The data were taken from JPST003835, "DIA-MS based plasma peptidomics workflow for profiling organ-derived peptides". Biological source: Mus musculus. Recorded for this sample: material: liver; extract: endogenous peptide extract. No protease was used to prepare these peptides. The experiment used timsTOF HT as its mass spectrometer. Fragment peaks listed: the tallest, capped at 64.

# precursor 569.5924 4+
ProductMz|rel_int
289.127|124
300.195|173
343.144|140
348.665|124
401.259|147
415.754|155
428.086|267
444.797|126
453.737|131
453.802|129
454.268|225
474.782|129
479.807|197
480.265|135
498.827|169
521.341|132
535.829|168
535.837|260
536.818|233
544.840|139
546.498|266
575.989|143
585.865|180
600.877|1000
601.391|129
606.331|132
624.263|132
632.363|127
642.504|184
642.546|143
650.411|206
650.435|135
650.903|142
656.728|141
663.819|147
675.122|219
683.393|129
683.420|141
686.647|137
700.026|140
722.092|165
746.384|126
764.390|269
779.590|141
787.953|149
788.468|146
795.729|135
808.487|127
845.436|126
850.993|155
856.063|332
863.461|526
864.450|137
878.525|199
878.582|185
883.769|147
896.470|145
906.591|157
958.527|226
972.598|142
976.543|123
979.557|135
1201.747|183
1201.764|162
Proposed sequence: LSSNKFSVLVPLLARGGKLYL [0.60]; else something unlisted [0.40]
Assigned peaks:
b9-NH3++	480.265
y11++	600.877
y12++	650.411
b7-H2O	746.384
b7	764.390
b8	863.461
b9-H2O	958.527
b9	976.543